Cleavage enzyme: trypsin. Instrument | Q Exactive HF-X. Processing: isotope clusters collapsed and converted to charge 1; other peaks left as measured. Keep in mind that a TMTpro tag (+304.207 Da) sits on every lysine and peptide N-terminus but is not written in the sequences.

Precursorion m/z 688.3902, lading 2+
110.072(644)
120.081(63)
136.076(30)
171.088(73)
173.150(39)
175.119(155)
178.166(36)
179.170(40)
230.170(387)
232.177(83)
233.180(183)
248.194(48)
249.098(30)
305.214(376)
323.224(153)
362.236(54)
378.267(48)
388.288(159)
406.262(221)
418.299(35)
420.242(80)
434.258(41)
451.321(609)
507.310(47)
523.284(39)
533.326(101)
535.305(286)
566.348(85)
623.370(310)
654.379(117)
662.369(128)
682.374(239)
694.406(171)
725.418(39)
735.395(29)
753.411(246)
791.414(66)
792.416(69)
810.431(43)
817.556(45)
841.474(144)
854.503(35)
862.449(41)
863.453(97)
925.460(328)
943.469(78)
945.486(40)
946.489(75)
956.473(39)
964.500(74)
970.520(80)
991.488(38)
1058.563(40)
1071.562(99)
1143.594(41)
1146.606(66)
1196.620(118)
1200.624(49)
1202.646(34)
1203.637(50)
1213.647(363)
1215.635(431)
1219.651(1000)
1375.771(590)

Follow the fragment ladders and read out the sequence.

Taking the precursor at m/z 688.3902 with its charge of 2+, we get a neutral mass of 1374.766 Da.

y ions, from the C-terminus, starting at water plus a proton (19.018):
y1 451.321: +432.303 = K(+304.21)
y2 566.348: +115.027 = D
y3 623.370: +57.022 = G
y4 694.406: +71.036 = A
y5 841.474: +147.068 = F
y6 970.520: +129.046 = E
From the last y ion to the whole peptide (MH+): 405.25 = T with the terminal +304.21

b-ion ladder, read starting at the N-terminus, from a single proton (1.007):
b1 406.262: +405.255 = T with the terminal +304.21
b2 535.305: +129.043 = E
b3 682.374: +147.069 = F
b4 753.411: +71.037 = A
b5 810.431: +57.020 = G
b6 925.460: +115.029 = D
Remaining mass between the last b ion and MH+ - H2O: 432.30 = K(+304.21)

TEFAGDK matches; calculated mass 1374.764 Da.

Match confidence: 99%
Ions assigned: imm(F) at 120.08, intact tag at 305.21, a1 at 378.27, b1 at 406.26, y1 at 451.32, a2 at 507.31, b2 at 535.31, y2 at 566.35, y3 at 623.37, a3 at 654.38, b3 at 682.37, y4 at 694.41, a4 at 725.42, b4-H2O at 735.40, b4 at 753.41, b5-H2O at 792.42, b5 at 810.43, y5 at 841.47, b6 at 925.46, y6 at 970.52, precursor at 1375.77